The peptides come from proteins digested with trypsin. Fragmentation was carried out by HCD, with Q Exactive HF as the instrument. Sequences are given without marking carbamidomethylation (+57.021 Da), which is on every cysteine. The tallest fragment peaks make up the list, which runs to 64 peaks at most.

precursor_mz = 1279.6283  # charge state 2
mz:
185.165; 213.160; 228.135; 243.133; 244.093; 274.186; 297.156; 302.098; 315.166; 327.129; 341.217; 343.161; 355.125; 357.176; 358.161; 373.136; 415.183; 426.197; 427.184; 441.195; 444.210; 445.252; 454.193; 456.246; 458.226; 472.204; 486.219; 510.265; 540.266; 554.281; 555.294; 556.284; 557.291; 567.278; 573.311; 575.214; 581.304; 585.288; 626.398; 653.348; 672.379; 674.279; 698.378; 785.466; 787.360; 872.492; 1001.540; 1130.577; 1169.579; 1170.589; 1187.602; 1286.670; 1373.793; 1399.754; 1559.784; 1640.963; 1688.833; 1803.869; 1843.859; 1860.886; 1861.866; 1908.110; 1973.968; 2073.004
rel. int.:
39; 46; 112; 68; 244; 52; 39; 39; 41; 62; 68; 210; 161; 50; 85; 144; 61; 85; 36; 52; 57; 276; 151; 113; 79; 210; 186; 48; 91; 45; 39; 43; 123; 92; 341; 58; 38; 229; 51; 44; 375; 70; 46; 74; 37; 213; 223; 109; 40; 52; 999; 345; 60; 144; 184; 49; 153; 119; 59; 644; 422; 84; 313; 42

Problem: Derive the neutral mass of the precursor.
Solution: 2557.242 Da. Working: subtract the proton mass 1.00728 from the m/z, then multiply by 2.

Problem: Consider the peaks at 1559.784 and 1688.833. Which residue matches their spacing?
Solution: Observed difference: 129.049. Matching residue: glutamate (E). Residue mass: 129.043.

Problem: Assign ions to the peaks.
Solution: 185.17 -> internal VI-CO, 213.16 -> internal VI, 228.14 -> internal VQ, 243.13 -> b2, 244.09 -> internal DGA, 274.19 -> y2, 302.10 -> internal EDG, 341.22 -> internal IVQ, 343.16 -> internal DGAV, 358.16 -> b3, 373.14 -> internal EDGA, 415.18 -> b4, 445.25 -> y4, 458.23 -> a5, 486.22 -> b5, 556.28 -> y5-NH3, 557.29 -> a6, 567.28 -> b6-H2O, 573.31 -> y5, 585.29 -> b6, 672.38 -> y6, 698.38 -> b7, 785.47 -> y7, 872.49 -> y8, 1001.54 -> y9, 1130.58 -> y10, 1169.58 -> y11-H2O, 1170.59 -> y11-NH3, 1187.60 -> y11, 1286.67 -> y12, 1399.75 -> y13, 1559.78 -> y14, 1688.83 -> y15, 1803.87 -> y16, 1843.86 -> y17-NH3, 1860.89 -> y17, 1973.97 -> y18

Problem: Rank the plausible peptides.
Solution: IEDGAVIGDECLVGEESIVQGNVR
Confidence in the match: 99%

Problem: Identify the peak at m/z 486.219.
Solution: The annotation at m/z 486.219 is b5, which stands for the first 5 residues (IEDGA), charge 1+.